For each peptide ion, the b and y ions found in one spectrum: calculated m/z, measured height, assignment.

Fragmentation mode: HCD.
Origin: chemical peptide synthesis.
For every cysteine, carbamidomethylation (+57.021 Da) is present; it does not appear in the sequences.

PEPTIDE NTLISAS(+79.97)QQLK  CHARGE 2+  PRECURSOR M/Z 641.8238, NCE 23
147.113	20	y1
216.098	40	b2
260.197	6	y2
329.182	55	b3
388.255	4	y3
442.266	37	b4
516.314	4	y4
529.298	5	b5
534.278	14	y9++
584.802	6	y10++
683.312	19	y5
841.382	100	y7
954.466	66	y8
1067.550	33	y9
1136.535	5	b10

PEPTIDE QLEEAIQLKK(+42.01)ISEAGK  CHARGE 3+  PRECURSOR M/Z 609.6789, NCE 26
147.113	4	y1
204.134	5	y2
242.150	11	b2
275.171	9	y3
451.769	9	y8++
491.246	14	y5
508.311	13	y9++
572.340	28	y10++
604.330	46	y6
628.882	60	y11++
664.401	79	y12++
728.922	77	y13++
774.436	16	y7
793.443	100	y14++
849.985	16	y15++
902.531	3	y8
1015.615	3	y9
1053.594	3	b9

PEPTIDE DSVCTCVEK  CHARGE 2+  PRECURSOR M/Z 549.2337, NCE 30
147.113	7	y1
203.066	19	b2
276.155	6	y2
302.135	4	b3
375.224	5	y3
398.670	9	y6++
448.204	14	y7++
462.165	1	b4
535.254	10	y4
636.302	35	y5
796.333	100	y6
895.401	23	y7

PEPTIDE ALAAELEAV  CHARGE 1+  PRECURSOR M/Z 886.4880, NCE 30
118.086	4	y1
185.128	23	b2
189.123	6	y2
256.166	59	b3
318.166	5	y3
327.203	34	b4
431.250	3	y4
456.245	100	b5
569.329	32	b6
698.372	28	b7
769.409	8	b8

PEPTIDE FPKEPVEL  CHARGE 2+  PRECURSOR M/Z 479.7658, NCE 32
132.102	100	y1
245.128	14	b2
261.145	14	y2
300.163	34	b5++
349.697	8	b6++
360.213	2	y3
373.223	20	b3
406.232	20	y7++
414.219	6	b7++
457.266	28	y4
502.266	72	b4
586.308	6	y5
599.319	30	b5
698.387	73	b6
714.403	17	y6
811.456	28	y7
827.430	36	b7

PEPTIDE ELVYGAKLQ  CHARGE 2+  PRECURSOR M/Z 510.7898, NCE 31
147.076	6	y1
243.134	84	b2
260.160	8	y2
340.192	18	y6++
342.202	21	b3
388.255	19	y3
389.727	4	y7++
459.293	11	y4
516.314	90	y5
679.377	100	y6
778.446	30	y7
874.503	1	b8

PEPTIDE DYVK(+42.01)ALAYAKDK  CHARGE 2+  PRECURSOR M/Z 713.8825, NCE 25
147.113	18	y1
262.140	19	y2
279.098	68	b2
378.166	28	b3
390.235	16	y3
461.272	19	y4
525.303	38	y9++
548.271	33	b4
574.837	91	y10++
619.309	34	b5
624.335	31	y5
656.369	38	y11++
695.372	60	y6
732.393	16	b6
803.430	18	b7
808.456	64	y7
879.493	100	y8
966.493	3	b8
1037.530	10	b9
1049.599	96	y9
1148.667	22	y10
1280.652	18	b11

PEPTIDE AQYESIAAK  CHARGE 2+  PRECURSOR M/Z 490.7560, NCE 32
147.113	10	y1
200.103	62	b2
218.150	12	y2
289.187	27	y3
363.166	2	b3
391.208	1	y7++
402.271	7	y4
489.303	27	y5
618.346	25	y6
781.409	100	y7

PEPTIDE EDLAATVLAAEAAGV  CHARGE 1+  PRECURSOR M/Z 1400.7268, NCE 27
429.198	12	b4
500.235	28	b5
601.283	25	b6
700.351	77	b7
701.383	15	y8
813.435	77	b8
884.472	100	b9
955.509	83	b10
1084.552	63	b11
1155.589	42	b12

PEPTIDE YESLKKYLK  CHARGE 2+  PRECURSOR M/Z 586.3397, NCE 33
147.113	85	y1
260.197	33	y2
293.113	58	b2
380.145	33	b3
423.260	25	y3
440.287	41	y7++
504.808	26	y8++
551.355	37	y4
679.450	35	y5
749.419	12	b6
792.534	17	y6
879.566	100	y7
912.483	17	b7
1008.609	30	y8
1025.567	17	b8

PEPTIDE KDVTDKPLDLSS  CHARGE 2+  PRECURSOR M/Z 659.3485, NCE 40
106.050	21	y1
193.082	62	y2
244.129	100	b2
343.198	54	b3
392.714	8	b7++
444.245	21	b4
449.256	10	b8++
506.769	13	b9++
559.272	49	b5
631.330	28	y6
687.367	38	b6
759.425	8	y7
784.420	5	b7
897.504	8	b8
975.499	5	y9
1012.531	8	b9
1074.568	3	y10